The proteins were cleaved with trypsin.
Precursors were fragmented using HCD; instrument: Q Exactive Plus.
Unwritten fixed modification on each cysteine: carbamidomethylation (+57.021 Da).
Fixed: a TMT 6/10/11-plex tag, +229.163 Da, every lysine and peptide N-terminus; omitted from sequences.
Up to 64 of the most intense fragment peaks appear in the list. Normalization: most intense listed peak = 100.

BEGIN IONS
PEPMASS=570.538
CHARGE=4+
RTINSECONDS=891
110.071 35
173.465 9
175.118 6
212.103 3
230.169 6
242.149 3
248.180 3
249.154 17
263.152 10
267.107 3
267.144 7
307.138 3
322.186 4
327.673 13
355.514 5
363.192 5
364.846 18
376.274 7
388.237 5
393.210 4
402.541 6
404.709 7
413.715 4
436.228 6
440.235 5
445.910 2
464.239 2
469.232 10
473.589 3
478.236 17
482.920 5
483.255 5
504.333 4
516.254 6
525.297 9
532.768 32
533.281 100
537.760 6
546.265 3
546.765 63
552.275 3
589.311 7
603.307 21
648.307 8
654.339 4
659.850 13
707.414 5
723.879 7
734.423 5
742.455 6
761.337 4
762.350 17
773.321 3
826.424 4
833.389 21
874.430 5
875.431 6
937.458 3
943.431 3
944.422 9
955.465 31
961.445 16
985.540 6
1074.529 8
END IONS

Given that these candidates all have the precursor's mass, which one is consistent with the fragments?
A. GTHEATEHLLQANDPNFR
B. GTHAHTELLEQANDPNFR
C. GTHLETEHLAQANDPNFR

A, which is GTHEATEHLLQANDPNFR.

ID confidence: 0.99
Labelled peaks: 533.281 = y4 | 546.765 = b8(2+) | 110.071 = Imm-H | 955.465 = b7 | 833.389 = y7 | 603.307 = b9(2+) | 364.846 = b8(3+) | 762.350 = y6 | 478.236 = b7(2+) | 961.445 = y8 | 659.850 = b10(2+) | 327.673 = b4(2+) | 263.152 = b3(2+) | 469.232 = b7-18(2+) | 944.422 = y8-17 | 525.297 = b3 | 1074.529 = y9 | 648.307 = y5 | 723.879 = b11(2+) | 404.709 = b6-18(2+) | 267.144 = y4(2+) | 230.169 = whole tag | 516.254 = y4-17 | 436.228 = y3 | 402.541 = b9(3+) | 175.118 = y1 | 483.255 = b11(3+) iso1 | 388.237 = b2 | 363.192 = b5(2+) | 440.235 = b10(3+) | 482.920 = b11(3+) | 826.424 = b6 | 413.715 = b6(2+) | 654.339 = b4 | 322.186 = y2 | 937.458 = b7-18 | 212.103 = internal PN | 242.149 = internal LQ | 267.107 = internal HE | 943.431 = y8-18